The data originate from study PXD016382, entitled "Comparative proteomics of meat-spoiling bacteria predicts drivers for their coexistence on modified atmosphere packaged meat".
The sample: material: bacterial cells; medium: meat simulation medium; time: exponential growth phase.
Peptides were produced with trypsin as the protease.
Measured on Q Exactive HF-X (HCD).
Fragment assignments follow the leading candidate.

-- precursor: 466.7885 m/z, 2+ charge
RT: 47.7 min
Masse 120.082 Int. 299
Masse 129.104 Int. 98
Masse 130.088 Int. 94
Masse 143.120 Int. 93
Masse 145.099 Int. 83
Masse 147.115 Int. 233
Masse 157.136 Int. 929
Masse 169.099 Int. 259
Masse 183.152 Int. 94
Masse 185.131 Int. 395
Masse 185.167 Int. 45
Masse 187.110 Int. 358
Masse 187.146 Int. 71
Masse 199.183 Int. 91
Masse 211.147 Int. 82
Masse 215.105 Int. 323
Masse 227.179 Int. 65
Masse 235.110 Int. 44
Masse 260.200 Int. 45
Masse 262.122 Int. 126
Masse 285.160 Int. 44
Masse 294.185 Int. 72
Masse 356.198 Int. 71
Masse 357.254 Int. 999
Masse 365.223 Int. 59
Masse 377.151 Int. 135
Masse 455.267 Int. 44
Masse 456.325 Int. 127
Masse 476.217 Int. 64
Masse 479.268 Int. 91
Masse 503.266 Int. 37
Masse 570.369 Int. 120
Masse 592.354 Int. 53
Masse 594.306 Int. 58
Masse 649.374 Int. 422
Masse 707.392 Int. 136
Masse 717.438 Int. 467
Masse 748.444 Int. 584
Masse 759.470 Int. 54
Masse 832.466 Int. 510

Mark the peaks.
y1 +K at 147.115, y2 +F at 294.185, y3 +A at 365.223, y4 +N at 479.268, y5 +I at 592.354, y6 +G at 649.374, y7 +V at 748.444, b2 +AI at 185.131, y1-H2O at 129.104, y1-NH3 at 130.088, a2 at 157.136, internal-GIN at 285.160, internal-GINA at 356.198, Imm-F at 120.082

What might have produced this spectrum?
AIVGINAFK
Posterior probability: 0.99
Likely also present: VDFNVPIK (2+, m/z 466.27): b2 at 215.105, y2 at 260.200, y3 at 357.254, y4 at 456.325, b4 at 476.217, y5 at 570.369, y6 at 717.438, y7 at 832.466